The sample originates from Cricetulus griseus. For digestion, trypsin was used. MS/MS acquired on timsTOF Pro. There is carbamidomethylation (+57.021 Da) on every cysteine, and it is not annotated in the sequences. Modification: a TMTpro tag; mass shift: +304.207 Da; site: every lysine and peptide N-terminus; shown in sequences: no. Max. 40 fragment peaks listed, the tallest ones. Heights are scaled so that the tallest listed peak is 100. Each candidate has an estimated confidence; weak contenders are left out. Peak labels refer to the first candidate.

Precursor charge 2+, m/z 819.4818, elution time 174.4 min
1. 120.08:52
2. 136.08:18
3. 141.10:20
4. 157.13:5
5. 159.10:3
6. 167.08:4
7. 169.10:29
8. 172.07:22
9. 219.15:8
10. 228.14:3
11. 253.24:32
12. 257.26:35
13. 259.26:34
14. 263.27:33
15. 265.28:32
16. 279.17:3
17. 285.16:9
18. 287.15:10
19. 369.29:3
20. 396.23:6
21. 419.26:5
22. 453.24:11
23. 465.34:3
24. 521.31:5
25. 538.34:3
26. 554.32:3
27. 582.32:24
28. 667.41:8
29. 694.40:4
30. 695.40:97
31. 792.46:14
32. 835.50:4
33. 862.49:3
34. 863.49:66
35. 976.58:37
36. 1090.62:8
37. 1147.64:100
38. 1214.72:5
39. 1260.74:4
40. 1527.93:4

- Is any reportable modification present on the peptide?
  Modifications to report: none.

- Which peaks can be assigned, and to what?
  b8 at 1147.64, b3 at 695.40, b5 at 863.49, imm(F) at 120.08, b6 at 976.58, PA internal at 169.10, b2 at 582.32, NG internal at 172.07, PA-CO internal at 141.10, imm(Y) at 136.08, b4 at 792.46, PAING internal at 453.24, ING internal at 285.16, b7 at 1090.62, a3 at 667.41, PAIN internal at 396.23, b1 at 419.26, b9 at 1260.74, a5 at 835.50, y2 at 279.17, a2 at 554.32

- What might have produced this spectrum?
  NYLPAINGIVFL
Certainty: 0.99
Close rivals: none found

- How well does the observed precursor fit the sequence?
  The calculated value is m/z 819.4829, and the resulting error is -1.4 ppm.

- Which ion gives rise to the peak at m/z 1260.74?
  The identity of the m/z 1260.74 peak is b9: the first 9 residues (NYLPAINGI), charge 1+.

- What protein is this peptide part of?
  Small COPII coat GTPase SAR1B (SAR1B, Q9QVY3), residues 88 to 99; number of other genes with the same peptide: 2.

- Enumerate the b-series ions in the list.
  b1, b2, b3, b4, b5, b6, b7, b8 and b9.